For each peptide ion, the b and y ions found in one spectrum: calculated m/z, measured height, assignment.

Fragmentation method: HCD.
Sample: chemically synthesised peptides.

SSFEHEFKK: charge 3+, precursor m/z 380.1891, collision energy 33
147.113, 100 = y1
175.071, 24 = b2
275.208, 36 = y2
344.692, 46 = y5^2+
409.214, 12 = y6^2+
422.276, 41 = y3
482.748, 24 = y7^2+
526.264, 19 = y8^2+
551.319, 36 = y4
688.378, 48 = y5
817.420, 28 = y6

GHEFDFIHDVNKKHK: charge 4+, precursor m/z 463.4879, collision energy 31
147.113, 42 = y1
195.088, 80 = b2
270.684, 3 = y4^2+
284.172, 24 = y2
324.130, 26 = b3
327.706, 2 = y5^2+
335.858, 14 = y8^3+
367.151, 2 = b6^2+
373.552, 3 = y9^3+
377.240, 7 = y6^2+
412.267, 9 = y3
422.575, 11 = y10^3+
434.754, 16 = y7^2+
460.918, 3 = y11^3+
471.199, 8 = b4
492.222, 5 = b8^2+
503.283, 100 = y8^2+
509.940, 3 = y12^3+
523.260, 5 = b13^3+
540.362, 6 = y4
549.736, 11 = b9^2+
559.825, 20 = y9^2+
568.946, 4 = b14^3+
586.226, 45 = b5
633.359, 10 = y10^2+
654.405, 5 = y5
690.873, 14 = y11^2+
733.294, 41 = b6
753.473, 4 = y6
784.386, 3 = b13^2+
846.378, 9 = b7
868.500, 6 = y7

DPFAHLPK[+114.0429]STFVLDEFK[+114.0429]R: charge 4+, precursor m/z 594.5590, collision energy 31
175.119, 12 = y1
213.087, 12 = b2
282.666, 3 = y3^2+
284.629, 1 = b5^2+
347.188, 1 = y4^2+
360.155, 8 = b3
404.701, 6 = y5^2+
417.257, 18 = y2
431.193, 6 = b4
452.563, 1 = b11^3+
461.243, 12 = y6^2+
510.767, 5 = b8^2+
533.283, 1 = y11^3+
554.283, 2 = b9^2+
564.325, 41 = y3
568.251, 11 = b5
584.311, 5 = y8^2+
603.328, 2 = y13^3+
604.807, 5 = b10^2+
649.015, 2 = y14^3+
672.694, 1 = y15^3+
678.351, 24 = y10^2+
681.336, 23 = b6
693.368, 41 = y4
721.716, 3 = y16^3+
727.875, 16 = b12^2+
778.388, 2 = b7
784.417, 3 = b13^2+
808.395, 100 = y5
841.930, 2 = b14^2+
847.947, 8 = y12^2+
904.489, 4 = y13^2+
921.479, 45 = y6
1020.547, 11 = y7
1107.558, 1 = b9
1167.616, 2 = y8

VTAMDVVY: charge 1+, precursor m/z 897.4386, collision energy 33
182.081, 3 = y1
201.123, 21 = b2
272.160, 17 = b3
281.150, 7 = y2
403.201, 10 = b4
518.228, 100 = b5
617.296, 43 = b6
716.365, 4 = b7

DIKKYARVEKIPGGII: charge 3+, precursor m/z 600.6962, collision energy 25
132.102, 59 = y1
229.118, 12 = b2
245.186, 24 = y2
438.259, 6 = b7^2+
456.282, 47 = y5
485.308, 12 = b4
616.362, 18 = b10^2+
658.390, 53 = y12^2+
672.904, 71 = b11^2+
721.430, 12 = b12^2+
722.438, 100 = y13^2+
749.941, 6 = b13^2+
778.451, 59 = b14^2+
786.485, 82 = y14^2+
826.503, 6 = y8
834.993, 82 = b15^2+

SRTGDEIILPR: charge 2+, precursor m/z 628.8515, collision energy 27
175.119, 18 = y1
244.140, 16 = b2
272.172, 28 = y2
345.188, 4 = b3
380.185, 2 = b7^2+
385.256, 17 = y3
436.727, 6 = b8^2+
498.340, 13 = y4
517.237, 100 = b5
585.336, 5 = y10^2+
611.424, 26 = y5
646.279, 26 = b6
740.466, 96 = y6
759.363, 10 = b7
855.493, 3 = y7
872.447, 21 = b8
912.515, 11 = y8
985.531, 37 = b9
1013.563, 31 = y9
1082.584, 8 = b10

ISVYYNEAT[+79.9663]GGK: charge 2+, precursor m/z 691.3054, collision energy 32
147.113, 18 = y1
201.123, 77 = b2
204.134, 6 = y2
261.156, 22 = y3
300.192, 16 = b3
442.170, 8 = y4
513.207, 14 = y5
756.292, 64 = y7
919.356, 100 = y8
1082.419, 90 = y9
1181.487, 28 = y10
1268.520, 23 = y11

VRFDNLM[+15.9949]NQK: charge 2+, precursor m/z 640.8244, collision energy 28
147.113, 22 = y1
256.177, 9 = b2
275.171, 10 = y2
373.203, 5 = b6^2+
389.214, 20 = y3
403.245, 4 = b3
446.721, 7 = b7^2+
503.742, 8 = b8^2+
518.272, 37 = b4
536.250, 11 = y4
567.772, 13 = b9^2+
591.290, 6 = y9^2+
632.315, 100 = b5
649.334, 5 = y5
745.399, 42 = b6
763.377, 19 = y6
878.404, 3 = y7
892.435, 46 = b7
1006.477, 25 = b8
1025.472, 13 = y8
1134.536, 23 = b9

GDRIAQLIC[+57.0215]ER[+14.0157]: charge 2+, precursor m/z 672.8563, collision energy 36
173.056, 15 = b2
189.135, 63 = y1
318.177, 4 = y2
329.157, 25 = b3
478.208, 15 = y3
586.832, 100 = y9^2+
591.292, 16 = y4
641.337, 20 = b6
704.376, 24 = y5
754.421, 24 = b7
832.435, 25 = y6
867.505, 23 = b8
903.472, 67 = y7
1016.556, 30 = y8
1027.535, 9 = b9
1156.578, 18 = b10

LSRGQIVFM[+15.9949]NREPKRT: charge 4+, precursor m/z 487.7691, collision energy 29
120.066, 2 = y1
201.123, 2 = b2
251.161, 7 = y4^2+
271.656, 6 = b5^2+
328.198, 5 = b6^2+
377.732, 2 = b7^2+
398.873, 6 = y9^3+
431.896, 6 = y10^3+
450.754, 3 = y7^2+
469.591, 2 = y11^3+
501.314, 4 = y4
524.272, 11 = y8^2+
524.784, 5 = b9^2+
542.305, 38 = b5
583.318, 5 = y14^3+
597.806, 100 = y9^2+
612.328, 81 = y15^3+
647.340, 45 = y10^2+
655.389, 33 = b6
703.882, 7 = y11^2+
724.377, 2 = b12^2+
754.457, 3 = b7